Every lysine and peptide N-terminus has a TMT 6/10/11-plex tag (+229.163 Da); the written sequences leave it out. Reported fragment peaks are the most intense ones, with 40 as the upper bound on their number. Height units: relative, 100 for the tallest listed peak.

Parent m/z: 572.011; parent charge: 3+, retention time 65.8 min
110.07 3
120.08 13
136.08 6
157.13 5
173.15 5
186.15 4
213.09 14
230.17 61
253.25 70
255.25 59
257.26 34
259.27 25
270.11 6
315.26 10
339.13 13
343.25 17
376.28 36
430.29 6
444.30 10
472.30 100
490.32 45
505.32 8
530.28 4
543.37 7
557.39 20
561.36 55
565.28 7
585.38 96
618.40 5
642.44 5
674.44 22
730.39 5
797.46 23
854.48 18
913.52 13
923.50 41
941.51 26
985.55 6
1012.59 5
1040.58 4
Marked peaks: 472.30 b2; 585.38 b3; 230.17 intact tag; 561.36 y3; 490.32 y2; 923.50 b7-H2O; 376.28 y1; 941.51 b7; 797.46 b5; 674.44 y4; 557.39 a3; 854.48 b6; 343.25 b1; 213.09 int. PD; 913.52 a7; 315.26 a1; 444.30 a2; 270.11 int. PDG; 1012.59 a8; 1040.58 b8
Best match: LEIPDGSVLANK [99%]
Chemical formula: C71[13C]8H134N16[15N]2O23; Explained intensity: 68%; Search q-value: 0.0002; From protein: UTP--glucose-1-phosphate uridylyltransferase (KIW84_054109, A0A9D4WWS8); Protein positions: 456-467

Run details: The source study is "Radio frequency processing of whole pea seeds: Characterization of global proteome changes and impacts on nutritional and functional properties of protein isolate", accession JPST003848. Species sampled: Lathyrus oleraceus subsp. oleraceus. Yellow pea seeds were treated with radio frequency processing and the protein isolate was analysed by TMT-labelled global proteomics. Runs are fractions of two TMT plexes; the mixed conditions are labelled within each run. Sample conditions: material: seed protein isolate. The proteins were cleaved with trypsin. Mass spectrometer used: Q Exactive.